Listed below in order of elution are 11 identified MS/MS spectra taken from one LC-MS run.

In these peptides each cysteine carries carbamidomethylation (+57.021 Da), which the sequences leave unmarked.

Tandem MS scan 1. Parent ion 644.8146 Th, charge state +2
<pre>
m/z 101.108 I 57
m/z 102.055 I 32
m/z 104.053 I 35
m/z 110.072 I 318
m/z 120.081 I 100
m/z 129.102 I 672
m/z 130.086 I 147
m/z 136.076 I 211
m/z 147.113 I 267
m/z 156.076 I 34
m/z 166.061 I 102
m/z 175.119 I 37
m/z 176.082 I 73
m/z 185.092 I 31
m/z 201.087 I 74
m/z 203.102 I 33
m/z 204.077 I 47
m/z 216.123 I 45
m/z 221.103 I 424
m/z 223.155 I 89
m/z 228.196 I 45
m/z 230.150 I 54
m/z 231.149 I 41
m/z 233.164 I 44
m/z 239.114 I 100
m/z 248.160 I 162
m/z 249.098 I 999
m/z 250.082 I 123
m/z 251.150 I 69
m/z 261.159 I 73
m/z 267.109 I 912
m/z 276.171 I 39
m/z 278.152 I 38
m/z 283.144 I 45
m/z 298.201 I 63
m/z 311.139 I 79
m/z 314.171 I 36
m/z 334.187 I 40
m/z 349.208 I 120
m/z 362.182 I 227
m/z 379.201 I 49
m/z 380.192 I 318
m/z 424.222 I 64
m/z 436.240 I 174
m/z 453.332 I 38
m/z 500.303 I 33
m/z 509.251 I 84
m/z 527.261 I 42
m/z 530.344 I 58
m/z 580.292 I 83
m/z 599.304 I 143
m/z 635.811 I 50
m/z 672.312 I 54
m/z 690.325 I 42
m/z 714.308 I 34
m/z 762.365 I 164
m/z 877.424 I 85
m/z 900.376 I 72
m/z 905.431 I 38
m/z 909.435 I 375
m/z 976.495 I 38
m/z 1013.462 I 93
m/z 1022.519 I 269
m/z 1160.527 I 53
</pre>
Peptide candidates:
1) EHIFYYSTTK (99%)
Modified residues: none
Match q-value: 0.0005
Organism: Acetivibrio thermocellus
Order taken from the database: none
Interpreted peaks:
249.10 → b2-H2O
267.11 → b2
129.10 → y1-H2O
909.44 → y7
110.07 → imm. H
380.19 → b3
1022.52 → y8
147.11 → y1
362.18 → b3-H2O
136.08 → imm. Y
436.24 → y4
762.37 → y6
248.16 → y2
130.09 → y1-NH3
599.30 → y5
349.21 → y3
239.11 → a2
120.08 → imm. F
223.16 → int. HI-CO
509.25 → b4-H2O
580.29 → y9^2+
311.14 → int. FY
261.16 → int. IF
251.15 → int. HI
424.22 → int. IFY
101.11 → imm. K
672.31 → b5-H2O
230.15 → y2-H2O
635.81 → p-H2O^2+
283.14 → int. FY-CO
233.16 → int. IF-CO
527.26 → b4
690.33 → b5
203.10 → int. TT
102.06 → a1
185.09 → int. TT-H2O

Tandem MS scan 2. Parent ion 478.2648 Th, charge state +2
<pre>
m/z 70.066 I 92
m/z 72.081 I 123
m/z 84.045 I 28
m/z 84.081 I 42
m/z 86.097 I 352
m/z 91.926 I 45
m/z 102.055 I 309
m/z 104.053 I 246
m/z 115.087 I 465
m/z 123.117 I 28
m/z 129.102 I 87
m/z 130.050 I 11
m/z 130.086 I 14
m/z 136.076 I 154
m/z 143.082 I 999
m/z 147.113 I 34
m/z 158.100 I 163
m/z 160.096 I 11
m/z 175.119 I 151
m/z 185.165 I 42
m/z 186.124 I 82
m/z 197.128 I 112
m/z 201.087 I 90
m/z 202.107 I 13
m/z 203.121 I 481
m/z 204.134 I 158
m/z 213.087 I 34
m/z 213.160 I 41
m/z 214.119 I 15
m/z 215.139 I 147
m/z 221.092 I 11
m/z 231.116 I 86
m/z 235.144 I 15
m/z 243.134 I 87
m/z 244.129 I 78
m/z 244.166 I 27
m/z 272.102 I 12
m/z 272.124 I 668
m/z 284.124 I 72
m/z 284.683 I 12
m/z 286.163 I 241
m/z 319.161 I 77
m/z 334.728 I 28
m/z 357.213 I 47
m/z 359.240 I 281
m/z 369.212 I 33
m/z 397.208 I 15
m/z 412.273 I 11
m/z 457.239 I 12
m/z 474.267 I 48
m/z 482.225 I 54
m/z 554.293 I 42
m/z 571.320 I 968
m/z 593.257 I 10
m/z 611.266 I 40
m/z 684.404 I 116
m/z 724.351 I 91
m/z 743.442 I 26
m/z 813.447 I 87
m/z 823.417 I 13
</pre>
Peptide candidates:
1) AAEIPDAIR (99%)
Modified residues: none
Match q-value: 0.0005
Order taken from the database: A7-I8
Interpreted peaks:
143.08 → b2
571.32 → y5
272.12 → b3
115.09 → a2
86.10 → imm. L/I
102.06 → imm. E
359.24 → y3
286.16 → y5^2+
175.12 → y1
215.14 → int. EI-CO
684.40 → y6
70.07 → imm. P
201.09 → int. AE
243.13 → int. EI
813.45 → y7
244.13 → a3
284.12 → int. PDA
474.27 → y4
554.29 → y5-NH3
213.09 → int. PD
84.05 → imm. E-H2O
397.21 → int. IPDA
457.24 → y4-NH3
Apparently also in the isolation window: MVLEYDGK, 2+, precursor 477.73. Ions: y1 147.11, y2 204.13, b2 231.12, y3 319.16, y4 482.23, y5 611.27, y6 724.35, y7 823.42

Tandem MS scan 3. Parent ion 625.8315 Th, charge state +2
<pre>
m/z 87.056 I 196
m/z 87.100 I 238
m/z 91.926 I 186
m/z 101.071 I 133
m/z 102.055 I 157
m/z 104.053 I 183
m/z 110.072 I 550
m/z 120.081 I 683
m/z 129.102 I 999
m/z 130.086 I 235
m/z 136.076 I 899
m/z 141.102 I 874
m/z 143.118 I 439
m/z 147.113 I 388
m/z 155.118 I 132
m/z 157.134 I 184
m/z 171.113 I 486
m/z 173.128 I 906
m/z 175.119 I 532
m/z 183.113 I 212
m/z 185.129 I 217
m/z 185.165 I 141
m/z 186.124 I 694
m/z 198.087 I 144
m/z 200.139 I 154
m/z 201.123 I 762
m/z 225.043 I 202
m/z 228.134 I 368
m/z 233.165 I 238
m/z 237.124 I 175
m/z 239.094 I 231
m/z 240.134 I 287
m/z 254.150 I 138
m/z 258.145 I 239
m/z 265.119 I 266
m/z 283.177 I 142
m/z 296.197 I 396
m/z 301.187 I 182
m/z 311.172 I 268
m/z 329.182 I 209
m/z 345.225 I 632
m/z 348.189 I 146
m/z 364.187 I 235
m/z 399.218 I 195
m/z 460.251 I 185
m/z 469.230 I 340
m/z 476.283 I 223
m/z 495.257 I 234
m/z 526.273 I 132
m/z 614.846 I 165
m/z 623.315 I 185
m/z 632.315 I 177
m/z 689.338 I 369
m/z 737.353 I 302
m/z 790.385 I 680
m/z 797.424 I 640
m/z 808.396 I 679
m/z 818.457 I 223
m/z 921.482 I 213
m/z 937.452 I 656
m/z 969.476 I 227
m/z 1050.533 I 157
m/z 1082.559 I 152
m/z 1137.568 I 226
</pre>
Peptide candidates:
1) ISIFTGHFGSGK (99%)
Modified residues: none
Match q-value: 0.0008
Organism: Acetivibrio thermocellus
Order taken from the database: G9-G11
Interpreted peaks:
129.10 → y1-H2O
173.13 → a2
201.12 → b2
186.12 → y2-H2O
120.08 → imm. F
790.39 → y8
937.45 → y9
110.07 → imm. H
296.20 → b3-H2O
147.11 → y1
689.34 → y7
469.23 → y9^2+
130.09 → y1-NH3
495.26 → y5
1137.57 → y11
183.11 → b2-H2O
632.32 → y6
1050.53 → y10
348.19 → y4

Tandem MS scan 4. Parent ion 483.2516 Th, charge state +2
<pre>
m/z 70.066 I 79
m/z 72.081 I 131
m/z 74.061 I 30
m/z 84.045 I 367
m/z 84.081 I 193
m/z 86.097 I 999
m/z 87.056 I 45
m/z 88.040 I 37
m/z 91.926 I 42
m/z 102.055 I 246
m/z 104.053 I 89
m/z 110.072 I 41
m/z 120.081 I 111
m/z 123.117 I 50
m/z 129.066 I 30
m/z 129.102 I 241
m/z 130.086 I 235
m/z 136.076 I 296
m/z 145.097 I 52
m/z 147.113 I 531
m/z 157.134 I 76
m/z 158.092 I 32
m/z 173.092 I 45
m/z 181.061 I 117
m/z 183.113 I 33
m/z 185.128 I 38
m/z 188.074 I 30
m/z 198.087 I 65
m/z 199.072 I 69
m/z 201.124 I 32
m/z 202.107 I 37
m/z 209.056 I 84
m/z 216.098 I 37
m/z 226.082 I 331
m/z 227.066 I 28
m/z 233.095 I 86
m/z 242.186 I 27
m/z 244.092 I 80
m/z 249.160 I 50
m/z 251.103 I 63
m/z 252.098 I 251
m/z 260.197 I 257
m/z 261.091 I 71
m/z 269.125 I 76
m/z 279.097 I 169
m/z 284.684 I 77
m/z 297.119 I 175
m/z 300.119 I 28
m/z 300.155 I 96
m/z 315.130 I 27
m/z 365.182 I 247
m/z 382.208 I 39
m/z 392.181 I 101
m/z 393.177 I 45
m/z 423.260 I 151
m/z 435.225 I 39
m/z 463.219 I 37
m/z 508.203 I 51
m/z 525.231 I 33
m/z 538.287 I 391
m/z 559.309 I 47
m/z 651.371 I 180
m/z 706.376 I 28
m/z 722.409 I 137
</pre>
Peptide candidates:
1) ENALDYIK (99%)
Modified residues: none
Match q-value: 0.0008
Organism: Coprothermobacter proteolyticus
Order taken from the database: E1-N2
Interpreted peaks:
86.10 → imm. L/I
147.11 → y1
538.29 → y4
84.05 → imm. E-H2O
226.08 → b2-H2O
136.08 → imm. Y
260.20 → y2
102.06 → a1
129.10 → y1-H2O
130.09 → y1-NH3
84.08 → imm. K-NH3
651.37 → y5
297.12 → b3-H2O
279.10 → int. DY
423.26 → y3
722.41 → y6
392.18 → int. LDY
300.16 → int. ALD
244.09 → b2
157.13 → int. AL-CO
251.10 → int. DY-CO
87.06 → imm. N
185.13 → int. AL
216.10 → a2
88.04 → imm. D
463.22 → int. ALDY
525.23 → b5-H2O
227.07 → b2-NH3
315.13 → b3
242.19 → y2-H2O

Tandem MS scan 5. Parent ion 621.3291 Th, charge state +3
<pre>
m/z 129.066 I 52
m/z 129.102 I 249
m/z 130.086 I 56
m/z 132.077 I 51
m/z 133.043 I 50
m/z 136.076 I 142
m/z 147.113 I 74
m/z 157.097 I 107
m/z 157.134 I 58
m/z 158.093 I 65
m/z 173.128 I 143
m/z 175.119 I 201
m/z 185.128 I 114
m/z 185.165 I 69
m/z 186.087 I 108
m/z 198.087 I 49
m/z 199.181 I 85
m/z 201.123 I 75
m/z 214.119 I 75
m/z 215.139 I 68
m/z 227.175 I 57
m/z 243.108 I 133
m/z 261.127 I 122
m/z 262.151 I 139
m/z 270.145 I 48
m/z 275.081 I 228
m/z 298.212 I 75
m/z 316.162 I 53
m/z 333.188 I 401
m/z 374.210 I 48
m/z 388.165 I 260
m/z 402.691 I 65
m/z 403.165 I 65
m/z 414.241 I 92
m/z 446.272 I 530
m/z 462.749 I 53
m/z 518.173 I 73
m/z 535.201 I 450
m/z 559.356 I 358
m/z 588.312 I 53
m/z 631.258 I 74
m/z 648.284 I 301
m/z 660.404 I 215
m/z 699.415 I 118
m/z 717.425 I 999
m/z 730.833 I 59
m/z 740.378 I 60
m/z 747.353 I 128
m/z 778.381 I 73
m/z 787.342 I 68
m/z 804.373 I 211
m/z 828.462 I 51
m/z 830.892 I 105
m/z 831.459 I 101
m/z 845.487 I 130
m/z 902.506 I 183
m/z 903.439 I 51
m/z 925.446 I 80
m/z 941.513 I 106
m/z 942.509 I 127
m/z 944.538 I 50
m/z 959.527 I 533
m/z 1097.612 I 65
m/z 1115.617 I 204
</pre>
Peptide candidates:
1) CNIM(ox)IVGVGGQGTLLASR (99%)
Modified residues: oxidation on M4
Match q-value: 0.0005
Organism: Acetivibrio thermocellus
Order taken from the database: C1-N2
Interpreted peaks:
717.43 → y7
959.53 → y10
446.27 → y4
535.20 → b4
333.19 → y3
559.36 → y5
648.28 → b5
388.17 → b3
129.10 → int. VG-CO
275.08 → b2
660.40 → y6
804.37 → b7
1115.62 → y12
175.12 → y1
902.51 → y9
262.15 → y2
243.11 → int. GGQ
845.49 → y8
747.35 → b6
942.51 → y10-NH3
261.13 → int. IM(ox)
699.42 → y7-H2O
185.13 → int. LA
186.09 → int. GQ
157.10 → int. VG
941.51 → y10-H2O
414.24 → y8-H2O^2+
199.18 → int. LL-CO
298.21 → int. LLA
214.12 → int. GVG
631.26 → b5-NH3
518.17 → b4-NH3
215.14 → int. TL
787.34 → b7-NH3
1097.61 → y12-H2O
158.09 → y1-NH3
740.38 → b7-CH4SO
157.13 → int. LA-CO
227.18 → int. LL
316.16 → y3-NH3
828.46 → y8-NH3
903.44 → b8
133.04 → a1
374.21 → int. IM(ox)I

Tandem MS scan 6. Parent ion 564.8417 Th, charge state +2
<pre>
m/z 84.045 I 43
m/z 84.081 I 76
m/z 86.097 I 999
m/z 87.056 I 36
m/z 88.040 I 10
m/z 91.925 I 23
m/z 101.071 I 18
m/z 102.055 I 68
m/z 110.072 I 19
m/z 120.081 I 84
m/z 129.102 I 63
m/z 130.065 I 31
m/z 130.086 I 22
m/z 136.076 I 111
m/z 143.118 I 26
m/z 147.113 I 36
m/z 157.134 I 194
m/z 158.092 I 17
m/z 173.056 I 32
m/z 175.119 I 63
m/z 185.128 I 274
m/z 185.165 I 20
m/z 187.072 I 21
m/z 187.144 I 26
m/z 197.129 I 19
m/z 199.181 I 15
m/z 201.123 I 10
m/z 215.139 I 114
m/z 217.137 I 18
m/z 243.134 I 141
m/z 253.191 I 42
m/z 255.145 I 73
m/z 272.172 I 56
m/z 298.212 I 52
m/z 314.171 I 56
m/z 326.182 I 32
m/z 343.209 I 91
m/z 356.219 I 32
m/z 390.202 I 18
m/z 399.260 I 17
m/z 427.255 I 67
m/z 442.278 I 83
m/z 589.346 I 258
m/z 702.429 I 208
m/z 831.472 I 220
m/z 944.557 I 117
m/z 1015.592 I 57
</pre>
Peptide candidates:
1) IAIEIFVAPR (99%)
Modified residues: none
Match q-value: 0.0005
Organism: Acetivibrio thermocellus
Order taken from the database: none
Interpreted peaks:
86.10 → imm. L/I
185.13 → b2
589.35 → y5
831.47 → y7
702.43 → y6
157.13 → a2
243.13 → int. IE
944.56 → y8
215.14 → int. IE-CO
343.21 → y3
120.08 → imm. F
442.28 → y4
255.15 → y2-NH3
102.06 → imm. E
427.26 → b4
175.12 → y1
1015.59 → y9
314.17 → int. AIE
272.17 → y2
298.21 → b3
84.05 → imm. E-H2O
326.18 → y3-NH3
356.22 → int. IEI
390.20 → int. EIF
158.09 → y1-NH3
399.26 → a4

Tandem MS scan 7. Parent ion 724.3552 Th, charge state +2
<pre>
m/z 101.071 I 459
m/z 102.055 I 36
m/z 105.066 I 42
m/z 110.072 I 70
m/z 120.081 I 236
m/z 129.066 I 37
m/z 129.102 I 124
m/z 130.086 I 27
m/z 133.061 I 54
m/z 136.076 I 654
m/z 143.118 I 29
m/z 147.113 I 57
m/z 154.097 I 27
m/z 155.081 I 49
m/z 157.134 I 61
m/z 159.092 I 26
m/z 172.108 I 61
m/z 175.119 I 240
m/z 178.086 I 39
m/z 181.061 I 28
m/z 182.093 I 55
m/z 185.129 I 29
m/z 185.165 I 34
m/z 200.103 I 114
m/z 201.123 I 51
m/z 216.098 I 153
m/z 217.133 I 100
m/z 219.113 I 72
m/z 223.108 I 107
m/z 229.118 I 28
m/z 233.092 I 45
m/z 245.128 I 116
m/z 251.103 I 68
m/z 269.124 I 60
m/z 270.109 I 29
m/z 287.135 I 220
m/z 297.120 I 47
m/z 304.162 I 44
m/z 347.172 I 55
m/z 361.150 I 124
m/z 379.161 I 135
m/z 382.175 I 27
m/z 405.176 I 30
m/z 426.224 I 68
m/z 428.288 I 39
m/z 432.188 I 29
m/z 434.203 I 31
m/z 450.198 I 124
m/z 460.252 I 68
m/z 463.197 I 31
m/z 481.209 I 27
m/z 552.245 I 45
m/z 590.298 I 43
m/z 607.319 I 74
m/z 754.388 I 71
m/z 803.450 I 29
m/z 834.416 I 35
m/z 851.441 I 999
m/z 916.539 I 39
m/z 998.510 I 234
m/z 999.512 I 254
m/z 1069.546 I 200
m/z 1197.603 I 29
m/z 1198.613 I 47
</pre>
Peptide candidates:
1) YSQAFPFFGVER (99%)
Modified residues: none
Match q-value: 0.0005
Organism: Methanothermobacter thermautotrophicus
Order taken from the database: Y1-S2, G9-V10
Interpreted peaks:
851.44 → y7
136.08 → imm. Y
101.07 → imm. Q
999.51 → y8 13C
175.12 → y1
120.08 → imm. F
998.51 → y8
287.14 → y2-NH3
1069.55 → y9
216.10 → int. SQ
379.16 → b3
450.20 → b4
361.15 → b3-H2O
245.13 → int. FP
200.10 → int. QA
223.11 → a2
217.13 → int. FP-CO
607.32 → y5
219.11 → int. AF
754.39 → y6
251.10 → b2
460.25 → y4
426.22 → y7^2+
172.11 → int. QA-CO
347.17 → int. QAF
201.12 → int. VE-CO
233.09 → b2-H2O
304.16 → y2
590.30 → y5-NH3
102.06 → imm. E
834.42 → y7-NH3
434.20 → int. SQAF
432.19 → b4-H2O
1197.60 → y10
229.12 → int. VE

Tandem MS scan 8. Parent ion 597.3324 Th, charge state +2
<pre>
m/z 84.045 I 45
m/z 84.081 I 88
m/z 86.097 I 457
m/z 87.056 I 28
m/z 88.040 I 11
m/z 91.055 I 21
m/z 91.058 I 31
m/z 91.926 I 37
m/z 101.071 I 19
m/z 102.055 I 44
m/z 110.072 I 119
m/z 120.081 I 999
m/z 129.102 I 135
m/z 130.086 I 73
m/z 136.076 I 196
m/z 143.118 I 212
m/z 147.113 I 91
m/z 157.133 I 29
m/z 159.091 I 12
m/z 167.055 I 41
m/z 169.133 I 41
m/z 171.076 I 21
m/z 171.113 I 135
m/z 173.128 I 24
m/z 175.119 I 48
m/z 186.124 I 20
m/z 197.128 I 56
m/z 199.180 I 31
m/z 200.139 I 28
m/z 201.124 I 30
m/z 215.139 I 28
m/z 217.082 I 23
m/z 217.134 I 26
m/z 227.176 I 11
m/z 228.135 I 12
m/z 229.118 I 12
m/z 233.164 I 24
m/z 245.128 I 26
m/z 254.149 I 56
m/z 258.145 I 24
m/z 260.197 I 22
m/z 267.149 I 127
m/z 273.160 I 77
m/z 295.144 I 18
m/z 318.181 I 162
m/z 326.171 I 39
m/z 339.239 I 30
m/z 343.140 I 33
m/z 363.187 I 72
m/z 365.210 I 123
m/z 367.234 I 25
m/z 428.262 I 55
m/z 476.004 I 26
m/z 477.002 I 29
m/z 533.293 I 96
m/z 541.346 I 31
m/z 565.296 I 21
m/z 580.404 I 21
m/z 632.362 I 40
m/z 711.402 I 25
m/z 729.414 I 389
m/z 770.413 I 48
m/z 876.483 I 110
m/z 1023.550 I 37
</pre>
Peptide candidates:
1) GLFFPVGLSEK (99%)
Modified residues: none
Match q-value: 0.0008
Organism: Acetivibrio thermocellus
Order taken from the database: G1-L2, G7-L8, S9-E10
Interpreted peaks:
120.08 → imm. F
86.10 → imm. L/I
729.41 → y7
143.12 → a2
318.18 → b3
171.11 → b2
129.10 → y1-H2O
267.15 → y5^2+
365.21 → y7^2+
876.48 → y8
533.29 → y5
147.11 → y1
84.08 → imm. K-NH3
130.09 → y1-NH3
363.19 → y3
254.15 → int. PVG
197.13 → int. PV
84.05 → imm. E-H2O
102.06 → imm. E
169.13 → int. PV-CO
632.36 → y6
1023.55 → y9
201.12 → int. LS
245.13 → int. FP
217.13 → int. FP-CO
367.23 → int. PVGL
711.40 → y7-H2O
173.13 → int. LS-CO
258.15 → y2-H2O
217.08 → int. SE
295.14 → int. FF

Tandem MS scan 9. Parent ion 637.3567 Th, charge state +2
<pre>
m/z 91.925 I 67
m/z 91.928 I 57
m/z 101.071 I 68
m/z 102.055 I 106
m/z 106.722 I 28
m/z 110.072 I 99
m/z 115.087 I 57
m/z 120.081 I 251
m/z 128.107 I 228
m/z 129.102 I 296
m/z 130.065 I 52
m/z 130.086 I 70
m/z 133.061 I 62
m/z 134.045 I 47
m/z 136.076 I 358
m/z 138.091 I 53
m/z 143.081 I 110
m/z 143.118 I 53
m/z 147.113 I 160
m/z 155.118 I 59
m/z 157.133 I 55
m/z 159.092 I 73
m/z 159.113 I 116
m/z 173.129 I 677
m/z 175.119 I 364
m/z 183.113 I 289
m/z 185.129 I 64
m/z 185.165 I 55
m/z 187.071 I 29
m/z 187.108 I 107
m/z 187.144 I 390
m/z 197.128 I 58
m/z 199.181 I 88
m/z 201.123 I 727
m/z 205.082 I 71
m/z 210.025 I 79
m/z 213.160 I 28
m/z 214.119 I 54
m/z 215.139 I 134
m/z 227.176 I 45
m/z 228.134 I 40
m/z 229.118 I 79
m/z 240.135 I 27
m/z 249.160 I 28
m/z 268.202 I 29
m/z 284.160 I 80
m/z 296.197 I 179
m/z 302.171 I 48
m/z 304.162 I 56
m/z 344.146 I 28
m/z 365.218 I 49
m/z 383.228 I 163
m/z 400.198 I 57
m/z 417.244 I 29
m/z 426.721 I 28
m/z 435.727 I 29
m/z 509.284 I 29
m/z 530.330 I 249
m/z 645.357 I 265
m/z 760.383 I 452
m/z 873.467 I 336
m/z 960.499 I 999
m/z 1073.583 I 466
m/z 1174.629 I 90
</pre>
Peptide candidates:
1) VTISIDDLLER (99%)
Modified residues: none
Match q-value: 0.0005
Organism: Acetivibrio thermocellus
Order taken from the database: none
Interpreted peaks:
960.50 → y8
201.12 → b2
173.13 → a2
1073.58 → y9
760.38 → y6
187.14 → int. TI-CO
175.12 → y1
873.47 → y7
183.11 → b2-H2O
645.36 → y5
530.33 → y4
296.20 → b3-H2O
383.23 → b4-H2O
215.14 → int. TI
102.06 → imm. E
1174.63 → y10
199.18 → int. LL-CO
284.16 → int. TIS-H2O
229.12 → int. ID
197.13 → int. TI-H2O
304.16 → y2
302.17 → int. TIS
227.18 → int. LL
417.24 → y3
344.15 → int. IDD

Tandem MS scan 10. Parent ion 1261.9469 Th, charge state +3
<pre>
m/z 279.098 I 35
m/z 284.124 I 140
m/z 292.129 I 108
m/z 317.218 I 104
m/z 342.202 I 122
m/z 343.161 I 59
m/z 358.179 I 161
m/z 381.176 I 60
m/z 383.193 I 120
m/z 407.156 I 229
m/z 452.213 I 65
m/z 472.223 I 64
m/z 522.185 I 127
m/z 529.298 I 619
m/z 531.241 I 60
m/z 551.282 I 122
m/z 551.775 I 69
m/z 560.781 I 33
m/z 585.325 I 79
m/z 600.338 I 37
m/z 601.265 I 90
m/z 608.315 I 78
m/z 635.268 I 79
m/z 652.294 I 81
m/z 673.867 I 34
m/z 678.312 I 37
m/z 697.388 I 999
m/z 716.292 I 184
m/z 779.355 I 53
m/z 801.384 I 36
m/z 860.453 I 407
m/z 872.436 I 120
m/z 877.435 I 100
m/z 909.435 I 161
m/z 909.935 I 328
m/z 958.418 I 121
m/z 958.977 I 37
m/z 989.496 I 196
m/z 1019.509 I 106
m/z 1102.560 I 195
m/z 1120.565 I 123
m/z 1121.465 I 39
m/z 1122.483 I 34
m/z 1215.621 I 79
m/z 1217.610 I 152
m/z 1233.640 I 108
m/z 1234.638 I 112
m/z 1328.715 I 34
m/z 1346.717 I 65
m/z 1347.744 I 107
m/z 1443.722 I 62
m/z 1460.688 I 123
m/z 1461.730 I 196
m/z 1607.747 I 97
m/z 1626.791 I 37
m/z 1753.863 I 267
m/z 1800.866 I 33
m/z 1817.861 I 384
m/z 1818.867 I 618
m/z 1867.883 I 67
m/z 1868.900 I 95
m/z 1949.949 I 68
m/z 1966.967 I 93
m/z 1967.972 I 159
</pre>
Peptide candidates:
1) EIVKDTADFTLLDYQDVPLM(ox)NEDIEYPAPDAVK (99%)
Modified residues: oxidation on M20
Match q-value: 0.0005
Organism: Acetivibrio thermocellus
Order taken from the database: E1-V3, K4-D5, T6-D8, Y14-D16, P18-L19, N21-E22, D23-I24, P29-D30, A31-K33
Interpreted peaks:
697.39 → y7
529.30 → y5
1818.87 → y32-H2O^2+
860.45 → y8
1817.86 → y16
909.94 → y16^2+ 13C
1753.86 → y16-CH4SO
407.16 → int. DYQ
989.50 → y9
1461.73 → b13
716.29 → int. PLM(ox)NED
358.18 → int. PLM(ox)
909.44 → y16^2+
1967.97 → y18-CH4SO
1217.61 → y11
284.12 → int. APD
522.19 → int. DYQD
1120.57 → b10
1460.69 → y13
342.20 → b3
551.28 → int. PAPDAV
872.44 → b8
383.19 → int. PDAV
1234.64 → b11 13C
1233.64 → b11
292.13 → int. YQ
1019.51 → b9
317.22 → y3
877.44 → y16-CH4SO^2+
1607.75 → y14
1868.90 → b16 13C
1966.97 → b17
601.27 → int. PLM(ox)NE
1215.62 → b11-H2O
585.33 → b5
608.32 → b11-H2O^2+
551.78 → b10-H2O^2+
1949.95 → b17-NH3
1867.88 → b16
452.21 → int. PAPDA
1346.72 → b12
472.22 → int. PLM(ox)N
1443.72 → b13-H2O
381.18 → int. PAPD
343.16 → int. QDV
600.34 → y6
958.98 → y17^2+
279.10 → int. DY
1328.72 → b12-H2O
673.87 → b12^2+
560.78 → b10^2+

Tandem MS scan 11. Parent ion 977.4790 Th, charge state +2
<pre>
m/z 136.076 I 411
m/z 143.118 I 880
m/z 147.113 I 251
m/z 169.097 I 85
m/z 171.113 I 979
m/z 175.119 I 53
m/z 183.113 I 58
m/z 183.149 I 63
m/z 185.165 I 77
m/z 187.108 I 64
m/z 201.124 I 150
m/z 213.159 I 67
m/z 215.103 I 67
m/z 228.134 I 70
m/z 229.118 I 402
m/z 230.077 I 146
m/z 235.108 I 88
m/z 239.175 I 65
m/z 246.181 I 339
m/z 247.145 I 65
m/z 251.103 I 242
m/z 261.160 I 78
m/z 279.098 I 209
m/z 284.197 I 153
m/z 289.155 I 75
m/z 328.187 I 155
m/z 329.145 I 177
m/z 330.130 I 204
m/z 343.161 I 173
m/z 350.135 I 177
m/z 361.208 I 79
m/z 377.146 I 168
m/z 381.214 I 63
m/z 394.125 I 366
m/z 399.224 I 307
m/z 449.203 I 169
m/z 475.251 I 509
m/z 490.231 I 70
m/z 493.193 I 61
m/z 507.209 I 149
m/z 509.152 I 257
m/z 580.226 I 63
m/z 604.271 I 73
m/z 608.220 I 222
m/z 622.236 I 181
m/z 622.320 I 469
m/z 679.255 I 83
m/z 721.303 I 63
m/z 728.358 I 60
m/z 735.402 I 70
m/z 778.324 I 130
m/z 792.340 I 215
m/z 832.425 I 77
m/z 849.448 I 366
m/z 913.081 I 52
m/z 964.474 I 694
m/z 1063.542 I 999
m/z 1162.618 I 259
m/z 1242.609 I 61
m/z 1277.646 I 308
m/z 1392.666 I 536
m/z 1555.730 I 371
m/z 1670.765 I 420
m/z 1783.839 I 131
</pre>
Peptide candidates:
1) AVIDYDDVVDNLFNDVK (99%)
Modified residues: none
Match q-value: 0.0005
Organism: Acetivibrio thermocellus
Order taken from the database: A1-V2
Interpreted peaks:
1063.54 → y9
171.11 → b2
143.12 → a2
964.47 → y8
1392.67 → y12
475.25 → y4
622.32 → y5
1670.77 → y14
136.08 → imm. Y
229.12 → int. ID
1555.73 → y13
394.13 → int. DYD
849.45 → y7
246.18 → y2
1277.65 → y11
399.22 → b4
1162.62 → y10
509.15 → int. DYDD
147.11 → y1
251.10 → int. DY-CO
792.34 → b7
279.10 → int. DY
330.13 → int. DDV
329.15 → int. VDN
343.16 → int. DNL
377.15 → int. FND
328.19 → int. VID
284.20 → b3
201.12 → int. ID-CO
507.21 → int. IDYD
230.08 → int. DN
1783.84 → y15
361.21 → y3
261.16 → int. LF
185.17 → int. VI-CO
832.43 → y7-NH3
490.23 → int. DNLF
735.40 → y6
228.13 → int. NL
215.10 → int. DV
213.16 → int. VI
187.11 → int. DV-CO
381.21 → b4-H2O
493.19 → int. YDDV

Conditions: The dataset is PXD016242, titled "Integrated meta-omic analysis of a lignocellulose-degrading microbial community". Sample conditions: organism: SEM1b microbial consortium (Ruminiclostridium thermocellum, Coprothermobacter proteolyticus, Methanothermobacter thermautotrophicus and others); material: cells from culture; medium: spruce cellulose medium; time: 13 h. The protease here was trypsin. Note that the data were acquired on Q Exactive with HCD fragmentation.